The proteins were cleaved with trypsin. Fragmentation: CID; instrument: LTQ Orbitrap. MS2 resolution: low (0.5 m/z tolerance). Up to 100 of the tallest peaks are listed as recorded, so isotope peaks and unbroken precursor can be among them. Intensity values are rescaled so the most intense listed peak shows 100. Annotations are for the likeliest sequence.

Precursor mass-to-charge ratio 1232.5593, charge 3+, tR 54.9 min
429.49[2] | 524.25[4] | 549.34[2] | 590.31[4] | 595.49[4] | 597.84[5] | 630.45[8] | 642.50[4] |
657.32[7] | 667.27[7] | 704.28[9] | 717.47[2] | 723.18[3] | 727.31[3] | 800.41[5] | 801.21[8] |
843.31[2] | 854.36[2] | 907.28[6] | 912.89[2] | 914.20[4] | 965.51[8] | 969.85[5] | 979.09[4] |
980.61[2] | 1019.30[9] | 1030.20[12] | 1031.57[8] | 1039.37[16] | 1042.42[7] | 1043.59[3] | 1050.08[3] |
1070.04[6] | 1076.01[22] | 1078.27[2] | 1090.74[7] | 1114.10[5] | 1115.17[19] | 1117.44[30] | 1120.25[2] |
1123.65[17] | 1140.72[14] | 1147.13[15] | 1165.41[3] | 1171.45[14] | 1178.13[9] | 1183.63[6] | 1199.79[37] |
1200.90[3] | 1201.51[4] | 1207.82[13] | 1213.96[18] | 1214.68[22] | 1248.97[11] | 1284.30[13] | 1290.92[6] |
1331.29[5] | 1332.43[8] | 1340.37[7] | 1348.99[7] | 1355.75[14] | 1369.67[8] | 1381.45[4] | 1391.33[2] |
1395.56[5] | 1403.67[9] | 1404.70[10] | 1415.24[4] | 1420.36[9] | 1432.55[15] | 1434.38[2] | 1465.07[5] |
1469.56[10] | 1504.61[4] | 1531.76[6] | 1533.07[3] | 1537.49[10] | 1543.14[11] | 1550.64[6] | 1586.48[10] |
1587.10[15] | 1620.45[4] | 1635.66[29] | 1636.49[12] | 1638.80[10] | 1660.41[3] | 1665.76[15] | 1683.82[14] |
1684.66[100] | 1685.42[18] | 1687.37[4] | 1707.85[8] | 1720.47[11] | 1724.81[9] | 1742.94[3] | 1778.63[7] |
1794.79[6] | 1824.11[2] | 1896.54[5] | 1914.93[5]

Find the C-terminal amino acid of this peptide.
The residue is arginine (R).

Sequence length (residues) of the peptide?
It contains 39 residues.

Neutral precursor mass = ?
Taking the proton mass 1.00728 off the m/z and then multiplying by 3 gives 3694.656 Da.

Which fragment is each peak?
y34++ (1684.66); y38+++ (1213.96); y34+++ (1123.65); b30++ (1432.55); y32++ or y33-H3PO4++ (1587.10); b37-H3PO4++ (1683.82); y23-H2O++ (1140.72); y26++ (1248.97); y31++ (1543.14); y35++ (1720.47); y30++ or b17 (1469.56); y8 (704.28); b29++ (1403.67); y11 (1019.30); y20-H3PO4++ (965.51); y28++ (1348.99); y22++ (1114.10); y6 (590.31); b33-H3PO4++ (1504.61); y19++ (979.09); b7 (524.25)

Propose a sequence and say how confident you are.
  GGAAAPVSFLQEAGAAAAQARLS[+79.9663]DEEGAEGEGGTGEAGR - 99%